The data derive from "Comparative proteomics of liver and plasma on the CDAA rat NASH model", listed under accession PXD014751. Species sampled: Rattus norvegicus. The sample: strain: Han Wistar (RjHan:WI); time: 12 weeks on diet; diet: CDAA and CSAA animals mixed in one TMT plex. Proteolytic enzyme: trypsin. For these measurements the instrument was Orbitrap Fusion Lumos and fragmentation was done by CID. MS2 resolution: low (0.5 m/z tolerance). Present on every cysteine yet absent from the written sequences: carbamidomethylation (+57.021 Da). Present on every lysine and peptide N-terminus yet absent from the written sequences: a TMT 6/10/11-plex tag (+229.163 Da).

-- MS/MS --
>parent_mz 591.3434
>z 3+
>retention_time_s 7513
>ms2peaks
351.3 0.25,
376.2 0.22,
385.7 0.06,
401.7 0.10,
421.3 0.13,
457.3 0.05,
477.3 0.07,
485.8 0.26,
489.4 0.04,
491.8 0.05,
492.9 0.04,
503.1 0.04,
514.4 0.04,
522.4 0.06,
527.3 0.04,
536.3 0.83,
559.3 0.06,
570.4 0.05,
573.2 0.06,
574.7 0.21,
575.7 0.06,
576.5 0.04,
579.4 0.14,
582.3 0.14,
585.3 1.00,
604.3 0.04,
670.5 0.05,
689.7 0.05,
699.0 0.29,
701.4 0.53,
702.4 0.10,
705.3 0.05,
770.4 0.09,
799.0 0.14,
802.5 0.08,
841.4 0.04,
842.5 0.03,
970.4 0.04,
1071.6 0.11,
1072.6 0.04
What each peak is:
376.2  y1+
489.4  y2+
604.3  y3+
701.4  y4+
351.3  y4++
802.5  y5+
401.7  y5++
503.1  b3+
770.4  b6+
385.7  b6++
841.4  b7+
421.3  b7++
970.4  b8+
485.8  b8++
1071.6  b9+
536.3  b9++
699.0  b12++
457.3  y6-H2O++
582.3  b4-H2O+
527.3  b9-H2O++
702.4  y4+ 13C
1072.6  b9+ 13C
Assignment: TATPAVAETPDIK
Est. probability: 99%
Mods: only the fixed ones | Monoisotopic mass: 1771.0133 Da | Mass error: -2.8 ppm | Share of listed intensity explained: 61% | Bond coverage: 8 of 12 | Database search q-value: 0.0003 | From protein: Small ribosomal subunit protein uS7 (Rps5, P24050) | Neutral mass: 1771.008 Da | Termini: one end was not made by the enzyme | Residues whose order the peaks leave open: T1-T3, P4-V6